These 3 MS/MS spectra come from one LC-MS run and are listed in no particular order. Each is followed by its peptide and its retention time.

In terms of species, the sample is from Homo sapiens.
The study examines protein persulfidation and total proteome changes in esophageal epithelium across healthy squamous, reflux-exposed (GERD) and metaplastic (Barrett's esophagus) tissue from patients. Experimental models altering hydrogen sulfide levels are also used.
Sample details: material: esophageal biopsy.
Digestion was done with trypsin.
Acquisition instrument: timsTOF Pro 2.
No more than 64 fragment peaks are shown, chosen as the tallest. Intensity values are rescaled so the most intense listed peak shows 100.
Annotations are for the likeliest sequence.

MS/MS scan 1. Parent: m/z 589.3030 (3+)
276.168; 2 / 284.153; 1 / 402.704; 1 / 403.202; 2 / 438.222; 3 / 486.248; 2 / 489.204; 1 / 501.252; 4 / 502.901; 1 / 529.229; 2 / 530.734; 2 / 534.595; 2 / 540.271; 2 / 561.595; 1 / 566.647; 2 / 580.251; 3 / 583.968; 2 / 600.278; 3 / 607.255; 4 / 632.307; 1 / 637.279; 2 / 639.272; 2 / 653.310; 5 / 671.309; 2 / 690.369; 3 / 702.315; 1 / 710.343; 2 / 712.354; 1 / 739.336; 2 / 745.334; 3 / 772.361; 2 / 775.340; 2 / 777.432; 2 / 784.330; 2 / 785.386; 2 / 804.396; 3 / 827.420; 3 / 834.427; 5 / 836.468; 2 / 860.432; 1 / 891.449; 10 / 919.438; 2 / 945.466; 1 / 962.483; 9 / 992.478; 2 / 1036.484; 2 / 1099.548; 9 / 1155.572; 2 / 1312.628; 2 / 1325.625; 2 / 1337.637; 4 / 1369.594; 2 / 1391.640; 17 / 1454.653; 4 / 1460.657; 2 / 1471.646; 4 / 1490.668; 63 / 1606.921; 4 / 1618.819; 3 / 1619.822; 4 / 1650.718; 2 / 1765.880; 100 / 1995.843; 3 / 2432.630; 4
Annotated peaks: y6 690.37 | y8 834.43 | y9 891.45 | y10 962.48 | y11 1099.55 | y13 1391.64 | y15 1618.82 | y15+++ 540.27 | b2 276.17 | b6 804.40 | b6++ 402.70 | b7++ 438.22 | b12++ 653.31 | b13++ 710.34 | y10-NH3 945.47 | b9-H2O++ 486.25 | b14-NH3++ 745.33 | prec 1765.88 | y15 isotope 1619.82
Call: FKVEYHAGGSTQNSIK
P(correct): 0.99
Other candidates: nothing close
RT (min): 34.5

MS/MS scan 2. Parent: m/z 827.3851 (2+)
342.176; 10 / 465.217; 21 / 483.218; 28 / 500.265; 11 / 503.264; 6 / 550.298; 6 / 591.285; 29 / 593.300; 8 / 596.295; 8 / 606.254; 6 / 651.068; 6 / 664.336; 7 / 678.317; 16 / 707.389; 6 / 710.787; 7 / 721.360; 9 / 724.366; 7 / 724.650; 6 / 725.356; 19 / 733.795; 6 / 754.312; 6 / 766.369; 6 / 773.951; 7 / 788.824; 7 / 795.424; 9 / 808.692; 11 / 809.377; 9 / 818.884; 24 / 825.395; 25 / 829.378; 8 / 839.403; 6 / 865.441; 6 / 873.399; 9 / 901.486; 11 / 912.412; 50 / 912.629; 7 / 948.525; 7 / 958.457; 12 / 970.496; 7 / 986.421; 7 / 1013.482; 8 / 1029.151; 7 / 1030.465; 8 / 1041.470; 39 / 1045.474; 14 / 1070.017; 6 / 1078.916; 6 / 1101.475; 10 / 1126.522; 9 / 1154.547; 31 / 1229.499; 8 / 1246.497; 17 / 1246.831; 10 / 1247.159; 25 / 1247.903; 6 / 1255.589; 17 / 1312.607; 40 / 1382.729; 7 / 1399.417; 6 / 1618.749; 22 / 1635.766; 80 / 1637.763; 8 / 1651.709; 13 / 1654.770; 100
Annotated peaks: y5 591.29 | y6 678.32 | y7 825.40 | y8 912.41 | y9 1041.47 | y10 1154.55 | y11 1255.59 | y12 1312.61 | b3 342.18 | b5-NH3 483.22 | b6-NH3 596.30 | b7-H2O 724.37 | b9-H2O 958.46 | b10-H2O 1045.47 | prec-NH3++ 818.88
Call: QNVGTLESFSPGDFR
P(correct): 0.90
Other candidates: nothing close
RT (min): 80.4

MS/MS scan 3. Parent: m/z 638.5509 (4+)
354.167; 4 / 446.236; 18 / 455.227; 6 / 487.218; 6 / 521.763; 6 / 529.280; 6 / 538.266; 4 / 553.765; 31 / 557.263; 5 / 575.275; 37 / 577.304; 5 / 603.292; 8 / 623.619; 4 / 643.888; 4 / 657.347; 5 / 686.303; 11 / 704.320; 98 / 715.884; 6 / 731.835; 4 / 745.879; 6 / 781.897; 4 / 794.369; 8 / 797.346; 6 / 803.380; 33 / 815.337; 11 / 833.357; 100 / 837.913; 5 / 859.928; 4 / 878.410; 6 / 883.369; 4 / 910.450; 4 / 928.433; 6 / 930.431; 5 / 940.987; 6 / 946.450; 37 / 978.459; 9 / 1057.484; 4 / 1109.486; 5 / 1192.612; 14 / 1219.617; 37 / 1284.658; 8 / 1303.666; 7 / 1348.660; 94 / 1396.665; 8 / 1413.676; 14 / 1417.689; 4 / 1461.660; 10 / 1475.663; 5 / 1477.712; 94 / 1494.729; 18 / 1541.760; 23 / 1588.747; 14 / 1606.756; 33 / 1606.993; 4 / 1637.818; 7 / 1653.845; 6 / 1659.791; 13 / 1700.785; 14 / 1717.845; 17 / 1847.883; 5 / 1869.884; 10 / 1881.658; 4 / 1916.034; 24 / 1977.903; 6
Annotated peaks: y4 446.24 | y5 575.28 | y6 704.32 | y7 833.36 | y8 946.45 | b7 878.41 | b9++ 553.77 | b10 1219.62 | b11 1348.66 | b12 1477.71 | b13++ 803.38 | b14++ 859.93 | b15 1847.88 | y5-H2O 557.26 | y6-H2O 686.30 | y7-H2O 815.34 | y8-H2O 928.43 | y9-NH3 1057.48 | b11-CH4SO 1284.66 | b13-CH4SO 1541.76 | b13-NH3 1588.75 | b13-H2O++ 794.37 | b18-NH3++ 1109.49
Call: KKM(ox)AQQM(ox)LDLEEQLEEEEAAR
P(correct): 0.99
Other candidates: nothing close
RT (min): 62.8